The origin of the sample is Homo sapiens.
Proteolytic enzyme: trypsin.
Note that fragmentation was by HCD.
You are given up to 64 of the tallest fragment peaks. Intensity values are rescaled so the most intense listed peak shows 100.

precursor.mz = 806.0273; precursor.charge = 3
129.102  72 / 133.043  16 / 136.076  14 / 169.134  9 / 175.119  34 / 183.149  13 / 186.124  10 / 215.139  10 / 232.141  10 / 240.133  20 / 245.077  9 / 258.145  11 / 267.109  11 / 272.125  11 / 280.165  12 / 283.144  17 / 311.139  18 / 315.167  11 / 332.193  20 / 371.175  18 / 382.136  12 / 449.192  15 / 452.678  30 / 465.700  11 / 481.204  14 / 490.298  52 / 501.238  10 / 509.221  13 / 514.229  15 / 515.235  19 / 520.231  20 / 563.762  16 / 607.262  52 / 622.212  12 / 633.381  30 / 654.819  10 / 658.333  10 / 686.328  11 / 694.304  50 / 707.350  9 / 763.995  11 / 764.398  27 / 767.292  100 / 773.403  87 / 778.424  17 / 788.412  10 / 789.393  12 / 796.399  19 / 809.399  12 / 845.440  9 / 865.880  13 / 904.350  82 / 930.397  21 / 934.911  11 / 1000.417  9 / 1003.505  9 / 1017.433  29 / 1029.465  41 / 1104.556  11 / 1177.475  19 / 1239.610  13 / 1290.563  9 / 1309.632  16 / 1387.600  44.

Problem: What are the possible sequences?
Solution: KYQEHEDVPIC[Carbamidomethyl]IHC[Carbamidomethyl]SAGC[Carbamidomethyl]GR (confidence 0.99)

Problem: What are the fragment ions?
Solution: 133.043 immonium C(cam), 136.076 immonium Y, 175.119 y1+, 232.141 y2+, 245.077 internal ED, 267.109 internal EH, 371.175 internal PIC[Carbamidomethyl], 382.136 internal HED, 449.192 y4+, 452.678 y8++, 465.700 b7++, 481.204 internal HEDV, 509.221 y9++, 515.235 b8++, 520.231 y5+, 563.762 b9++, 607.262 y6+, 658.333 a5+, 686.328 b5+, 694.304 y12++, 767.292 y7+, 865.880 y15++, 904.350 y8+, 930.397 b7+, 1000.417 y9-NH3+, 1017.433 y9+, 1029.465 b8+, 1177.475 y10+, 1239.610 b10+, 1290.563 y11+, 1387.600 y12+

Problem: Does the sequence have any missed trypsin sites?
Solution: The sequence shows 1: after K1.

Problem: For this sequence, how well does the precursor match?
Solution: The calculated m/z comes out at 806.0245, for an error of +3.4 ppm.